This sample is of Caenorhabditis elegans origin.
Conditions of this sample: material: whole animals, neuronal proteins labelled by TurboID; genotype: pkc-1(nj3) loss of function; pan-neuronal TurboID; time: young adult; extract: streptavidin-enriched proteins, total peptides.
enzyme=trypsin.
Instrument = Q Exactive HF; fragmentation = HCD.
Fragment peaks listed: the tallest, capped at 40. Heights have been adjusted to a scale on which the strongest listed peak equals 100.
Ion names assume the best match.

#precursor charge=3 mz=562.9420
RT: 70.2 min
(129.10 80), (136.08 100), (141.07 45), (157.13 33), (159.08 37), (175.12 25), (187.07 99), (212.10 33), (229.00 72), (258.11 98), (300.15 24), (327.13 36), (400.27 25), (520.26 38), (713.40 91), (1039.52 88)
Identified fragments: 400.27 y_3 | 713.40 y_6 | 1039.52 y_9 | 520.26 y_9++ | 187.07 b_2 | 258.11 b_3 | 129.10 y_1-H2O | 159.08 a_2 | 212.10 internal NP | 300.15 internal DAL | 327.13 internal PND | 136.08 Imm-Y
First choice: ADALYNPNDPTDRPK 90%
Chemical formula: C72H111N21O26; Precursor mass error: +1.9 ppm; Intensity explained: 81%; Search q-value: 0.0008; From protein: GYF domain-containing protein gyf-1 (gyf-1, Q09237); Location: 270-284; Species: Caenorhabditis elegans; Residues whose order the peaks leave open: A1-D2, L4-N6, P7-D9, P10-D12, R13-K15